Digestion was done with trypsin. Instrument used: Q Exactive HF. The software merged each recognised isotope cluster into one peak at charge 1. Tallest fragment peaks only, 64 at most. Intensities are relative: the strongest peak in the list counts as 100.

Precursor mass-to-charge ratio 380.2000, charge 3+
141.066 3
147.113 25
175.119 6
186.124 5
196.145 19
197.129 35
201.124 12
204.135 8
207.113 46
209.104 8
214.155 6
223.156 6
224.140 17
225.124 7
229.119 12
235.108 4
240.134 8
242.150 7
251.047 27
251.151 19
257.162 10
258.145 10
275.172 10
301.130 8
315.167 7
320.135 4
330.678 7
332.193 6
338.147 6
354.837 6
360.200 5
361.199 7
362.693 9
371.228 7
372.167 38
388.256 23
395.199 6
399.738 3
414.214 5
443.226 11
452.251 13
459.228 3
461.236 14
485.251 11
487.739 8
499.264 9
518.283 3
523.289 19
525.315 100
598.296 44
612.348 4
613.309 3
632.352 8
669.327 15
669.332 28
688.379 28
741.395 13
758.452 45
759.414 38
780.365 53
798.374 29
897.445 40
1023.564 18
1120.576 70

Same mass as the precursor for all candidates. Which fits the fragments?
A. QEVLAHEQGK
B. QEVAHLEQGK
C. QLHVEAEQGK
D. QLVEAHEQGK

D

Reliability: 99%
Peak labels:
y1 147.11
y2-H2O 186.12
y2 204.14
a2 214.16
b2-H2O 224.14
b2-NH3 225.12
b2 242.15
y3-NH3 315.17
internal EAH-H2O 320.14
b6-H2O^2 330.68
y3 332.19
internal EAH 338.15
b7-H2O^2 395.20
y4-H2O 443.23
b4-H2O 452.25
b8-H2O^2 459.23
y4 461.24
b9-H2O^2 487.74
b5-H2O 523.29
y5 598.30
y6 669.33
y7-H2O 780.37
y7 798.37
y8 897.45